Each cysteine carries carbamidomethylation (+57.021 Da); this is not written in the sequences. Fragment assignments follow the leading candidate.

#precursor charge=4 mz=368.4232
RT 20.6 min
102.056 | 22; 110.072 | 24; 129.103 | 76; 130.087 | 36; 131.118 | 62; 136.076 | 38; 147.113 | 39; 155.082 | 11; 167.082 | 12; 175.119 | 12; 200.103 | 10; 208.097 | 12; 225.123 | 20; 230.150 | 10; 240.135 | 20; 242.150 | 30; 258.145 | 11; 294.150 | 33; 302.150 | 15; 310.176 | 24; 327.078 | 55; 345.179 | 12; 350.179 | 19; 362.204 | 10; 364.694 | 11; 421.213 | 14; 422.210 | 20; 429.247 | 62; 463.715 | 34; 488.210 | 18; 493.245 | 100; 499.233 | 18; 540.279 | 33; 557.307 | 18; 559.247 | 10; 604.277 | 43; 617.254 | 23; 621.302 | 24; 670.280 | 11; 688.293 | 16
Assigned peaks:
y1-H2O	129.103
y1	147.113
Y immonium	136.076
y1-NH3	130.087
y7^2+	463.715
y2	310.176
E immonium	102.056
b2-H2O	240.135
int SRED	488.210
y8^2+	499.233
y3-H2O	421.213
b3	345.179
b2	258.145
a2	230.150
Peptide: KESEASREDEYK [99%]
Elemental formula: C60H95N17O26; Calculated monoisotopic mass: 1469.6634 Da; Error: +0.2 ppm; Explained intensity: 35%; Taxon: Mus musculus; Measured neutral mass: 1469.664 Da; Residues the ladder does not order: K1-E2, S6-E10

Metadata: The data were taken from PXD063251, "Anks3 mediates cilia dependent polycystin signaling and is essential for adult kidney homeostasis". organism=Mus musculus. Conditions of this sample: strain: Pkd1 flox/flox; Pax8rtTA; TetOCre; material: primary kidney cell culture; extract: anti-Anks3 immunoprecipitate, 75 kDa gel band. Peptides were generated by digestion with trypsin. The spectra were recorded on Q Exactive Plus.